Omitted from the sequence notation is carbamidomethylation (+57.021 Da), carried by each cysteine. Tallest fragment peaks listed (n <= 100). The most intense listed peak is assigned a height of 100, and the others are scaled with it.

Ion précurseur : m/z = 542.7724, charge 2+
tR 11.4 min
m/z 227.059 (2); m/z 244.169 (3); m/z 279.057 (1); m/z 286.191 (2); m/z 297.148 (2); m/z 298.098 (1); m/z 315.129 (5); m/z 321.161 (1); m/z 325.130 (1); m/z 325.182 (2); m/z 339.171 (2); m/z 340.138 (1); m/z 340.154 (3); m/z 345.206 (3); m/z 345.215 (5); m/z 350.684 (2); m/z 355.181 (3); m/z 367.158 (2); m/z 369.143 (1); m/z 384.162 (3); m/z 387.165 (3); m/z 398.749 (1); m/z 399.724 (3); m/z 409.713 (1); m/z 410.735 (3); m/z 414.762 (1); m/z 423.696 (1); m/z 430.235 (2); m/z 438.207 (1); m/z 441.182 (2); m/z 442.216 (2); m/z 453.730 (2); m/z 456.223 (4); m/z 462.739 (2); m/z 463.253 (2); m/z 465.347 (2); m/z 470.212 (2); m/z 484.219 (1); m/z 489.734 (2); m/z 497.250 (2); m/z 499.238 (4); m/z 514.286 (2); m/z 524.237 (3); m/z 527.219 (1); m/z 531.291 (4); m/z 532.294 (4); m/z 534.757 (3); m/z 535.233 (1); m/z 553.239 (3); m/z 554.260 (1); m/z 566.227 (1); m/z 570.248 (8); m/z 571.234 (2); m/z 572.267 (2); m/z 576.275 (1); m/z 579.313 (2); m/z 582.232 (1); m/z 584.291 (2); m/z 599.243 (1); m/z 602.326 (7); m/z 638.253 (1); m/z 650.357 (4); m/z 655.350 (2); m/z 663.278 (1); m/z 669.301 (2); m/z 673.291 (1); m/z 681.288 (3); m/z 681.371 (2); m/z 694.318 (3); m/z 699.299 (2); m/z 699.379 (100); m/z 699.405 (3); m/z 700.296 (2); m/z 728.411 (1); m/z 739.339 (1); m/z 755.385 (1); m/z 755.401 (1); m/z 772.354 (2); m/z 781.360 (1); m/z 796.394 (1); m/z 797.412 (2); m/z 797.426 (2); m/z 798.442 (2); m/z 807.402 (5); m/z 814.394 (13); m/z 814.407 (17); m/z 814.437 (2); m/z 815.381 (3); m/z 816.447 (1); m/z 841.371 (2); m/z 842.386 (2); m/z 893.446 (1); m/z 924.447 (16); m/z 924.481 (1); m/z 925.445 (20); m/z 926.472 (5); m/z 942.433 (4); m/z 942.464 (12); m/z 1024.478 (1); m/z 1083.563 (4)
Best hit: AAQDPAWTPK
Confidence in the match: 0.99
Modifications: none | Monoisotopic mass: 1083.5349 Da | Precursor error: -4.3 ppm | Bonds covered: 7 of 9 | Protein: 2-oxoglutarate dehydrogenase E1 component (sucA, A0A290MML2) | Species: Caulobacter vibrioides | Order not shown by the fragments: P9-K10
Fragment annotation:
699.379  y_6
925.445  y_8-NH3
814.407  y_7
924.447  y_8-H2O
942.464  y_8
602.326  y_5
345.215  y_3
315.129  AQD internal
531.291  y_4
456.223  PAWT internal
244.169  y_2
462.739  y_8-H2O²⁺
681.371  y_6-H2O
841.371  b_8
369.143  b_4-NH3
554.260  b_6
796.394  y_7-H2O

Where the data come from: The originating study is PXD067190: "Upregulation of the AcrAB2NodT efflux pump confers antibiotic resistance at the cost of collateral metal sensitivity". The specimen is from Caulobacter vibrioides. Sample details: material: whole cells (total protein fraction). Protein cleavage by trypsin. Measurements were performed with timsTOF Pro as the instrument.